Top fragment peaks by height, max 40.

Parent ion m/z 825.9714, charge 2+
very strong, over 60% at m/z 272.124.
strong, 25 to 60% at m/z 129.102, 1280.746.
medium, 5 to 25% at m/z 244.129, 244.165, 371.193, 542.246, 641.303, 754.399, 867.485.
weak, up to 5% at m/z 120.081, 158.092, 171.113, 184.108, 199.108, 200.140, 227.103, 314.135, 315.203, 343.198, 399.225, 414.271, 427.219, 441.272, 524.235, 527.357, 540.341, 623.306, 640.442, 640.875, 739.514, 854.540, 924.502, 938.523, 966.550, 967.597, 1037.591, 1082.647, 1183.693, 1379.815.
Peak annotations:
244.165,y2
315.203,y3
414.271,y4
527.357,y5
640.442,y6
739.514,y7
854.540,y8
1082.647,y10
1183.693,y11
1280.746,y12
640.875,y12 2+
1379.815,y13
272.124,b2
371.193,b3
129.102,a1
244.129,a2
343.198,a3
171.113,int. VA
199.108,int. PT
314.135,int. PTD
427.219,int. PTDI
441.272,int. IDVI
542.246,int. PTDID
Interpretation: [+57.0215]-VDVPTDIDVILVAPK
Conf.: favoured
Measured neutral mass: 1649.928 Da

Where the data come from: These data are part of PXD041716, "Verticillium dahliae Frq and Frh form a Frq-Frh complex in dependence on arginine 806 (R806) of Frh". Organism: Verticillium dahliae JR2. Conditions of this sample: strain: JR2; material: mycelium; medium: simulated xylem medium; time: 2 days; extract: GFP pull-down eluate. Digestion protease: trypsin. Instrument for these spectra: Q Exactive HF. Multiply charged fragments may be listed at their singly charged m/z, since the data were charge-deconvoluted.